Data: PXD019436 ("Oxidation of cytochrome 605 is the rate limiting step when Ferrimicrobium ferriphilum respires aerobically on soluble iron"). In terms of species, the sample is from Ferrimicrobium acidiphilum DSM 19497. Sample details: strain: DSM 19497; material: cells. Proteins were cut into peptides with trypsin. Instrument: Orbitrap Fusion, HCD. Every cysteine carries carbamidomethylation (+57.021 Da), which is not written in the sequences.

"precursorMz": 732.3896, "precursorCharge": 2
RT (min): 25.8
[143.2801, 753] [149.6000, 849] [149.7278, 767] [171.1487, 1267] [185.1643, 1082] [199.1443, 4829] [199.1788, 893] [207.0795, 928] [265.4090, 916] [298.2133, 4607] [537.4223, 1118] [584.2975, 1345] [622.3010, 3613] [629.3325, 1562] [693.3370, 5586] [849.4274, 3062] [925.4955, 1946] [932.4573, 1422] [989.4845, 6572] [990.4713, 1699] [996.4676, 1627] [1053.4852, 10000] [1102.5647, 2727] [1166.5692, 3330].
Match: VVVIGM[Oxidation]GVAGTM[Oxidation]AAR (secure, 99%)
Modified residues: oxidation on M6 and oxidation on M12
Formula: C61H110N18O19S2
Mass error: +0.7 ppm
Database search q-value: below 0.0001
Species: Ferrimicrobium acidiphilum
Fragment ions:
* 171.1487 = a2
* 199.1443 = b2
* 298.2133 = b3
* 622.3010 = y6
* 693.3370 = y7
* 849.4274 = y9
* 989.4845 = y11-64
* 996.4676 = y10
* 1053.4852 = y11
* 1102.5647 = y12-64
* 1166.5692 = y12